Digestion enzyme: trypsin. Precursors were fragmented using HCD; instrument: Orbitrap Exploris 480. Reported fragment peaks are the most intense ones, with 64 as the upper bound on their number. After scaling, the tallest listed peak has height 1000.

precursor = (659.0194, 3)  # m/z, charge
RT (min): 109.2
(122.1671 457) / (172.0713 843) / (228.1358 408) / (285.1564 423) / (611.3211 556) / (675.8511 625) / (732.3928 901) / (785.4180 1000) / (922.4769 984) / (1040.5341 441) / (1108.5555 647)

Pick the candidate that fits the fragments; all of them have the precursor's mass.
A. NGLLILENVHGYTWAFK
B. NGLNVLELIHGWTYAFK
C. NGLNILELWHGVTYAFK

C, that is, NGLNILELWHGVTYAFK. A count of matched b and y ions gives 3 for A, 2 for B and 8 for C.

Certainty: confident
Interpreted peaks:
* 785.4180 = y7
* 922.4769 = y8
* 732.3928 = y12^2+
* 172.0713 = b2
* 1108.5555 = y9
* 675.8511 = y11^2+
* 611.3211 = y10^2+
* 285.1564 = b3
* 228.1358 = LN internal